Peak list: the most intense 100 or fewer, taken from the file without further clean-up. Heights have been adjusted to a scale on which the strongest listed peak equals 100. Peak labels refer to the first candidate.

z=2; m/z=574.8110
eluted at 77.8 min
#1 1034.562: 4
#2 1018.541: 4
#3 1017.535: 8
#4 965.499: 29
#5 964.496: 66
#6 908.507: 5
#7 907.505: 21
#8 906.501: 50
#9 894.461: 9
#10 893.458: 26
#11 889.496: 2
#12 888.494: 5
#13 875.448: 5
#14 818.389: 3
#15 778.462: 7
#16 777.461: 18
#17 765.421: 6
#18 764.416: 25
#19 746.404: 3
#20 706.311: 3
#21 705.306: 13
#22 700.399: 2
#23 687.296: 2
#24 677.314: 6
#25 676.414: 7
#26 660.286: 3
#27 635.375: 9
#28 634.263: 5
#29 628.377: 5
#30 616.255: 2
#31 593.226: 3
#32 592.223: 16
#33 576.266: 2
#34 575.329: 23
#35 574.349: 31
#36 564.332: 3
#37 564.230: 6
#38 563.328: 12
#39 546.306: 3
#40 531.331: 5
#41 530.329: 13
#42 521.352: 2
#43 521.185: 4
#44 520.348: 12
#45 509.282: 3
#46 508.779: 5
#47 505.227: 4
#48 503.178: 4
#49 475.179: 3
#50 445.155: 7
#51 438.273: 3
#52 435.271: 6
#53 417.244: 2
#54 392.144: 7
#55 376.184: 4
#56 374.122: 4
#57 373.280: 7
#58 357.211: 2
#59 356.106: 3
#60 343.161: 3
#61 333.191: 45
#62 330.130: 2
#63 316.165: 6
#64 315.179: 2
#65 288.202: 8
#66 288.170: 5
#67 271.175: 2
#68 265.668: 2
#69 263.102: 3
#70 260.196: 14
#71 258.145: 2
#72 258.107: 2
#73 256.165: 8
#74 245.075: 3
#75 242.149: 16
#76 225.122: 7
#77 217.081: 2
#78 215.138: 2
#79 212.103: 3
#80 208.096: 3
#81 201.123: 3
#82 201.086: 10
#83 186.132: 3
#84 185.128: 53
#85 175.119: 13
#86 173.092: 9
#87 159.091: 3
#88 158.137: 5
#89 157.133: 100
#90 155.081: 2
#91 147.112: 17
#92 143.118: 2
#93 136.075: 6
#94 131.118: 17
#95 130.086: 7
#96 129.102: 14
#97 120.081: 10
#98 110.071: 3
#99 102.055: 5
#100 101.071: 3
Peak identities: 157.133 is a2, 964.496 is y8, 185.128 is b2, 965.499 is y8 13C, 893.458 is y7, 764.416 is y6, 147.112 is y1, 260.196 is y2, 129.102 is y1-18, 520.348 is y4, 201.086 is internal AE, 120.081 is Imm-F, 635.375 is y5, 173.092 is internal AE-28, 894.461 is y7 13C, 256.165 is b3, 373.280 is y3, 445.155 is internal AEED, 392.144 is internal EDF, 130.086 is y1-17, 765.421 is y6 13C, 102.055 is Imm-E, 875.448 is y7-18, 158.137 is a2 13C, 505.227 is internal EDFI, 376.184 is internal DFI, 521.185 is internal EEDF, 245.075 is internal ED, 186.132 is b2 13C, 746.404 is y6-18, 263.102 is internal DF, 521.352 is y4 13C, 330.130 is internal AEE, 217.081 is internal ED-28
Likeliest peptide: ALAEEDFIIK
Chance of being right: 99%
Also possible: none close
Molecular formula: C53H85N11O17
Theoretical neutral mass: 1147.6125 Da
Intensity explained: 50%
Measured neutral mass: 1147.607 Da
Residues the ladder does not order: A1-L2

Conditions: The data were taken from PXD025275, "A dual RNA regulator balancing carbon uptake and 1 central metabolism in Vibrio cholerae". Sampled organism(s): Vibrio cholerae O1 biovar El Tor str. N16961. Experimental condition: material: cell lysate immunoprecipitate; genotype: wild type with SPA-tagged vcdP over-expression plasmid; treatment: anti-FLAG pull-down; medium: LB; time: mid-log phase. Digestion of the proteins employed trypsin. Fragmentation by HCD; spectra measured on Q Exactive Plus.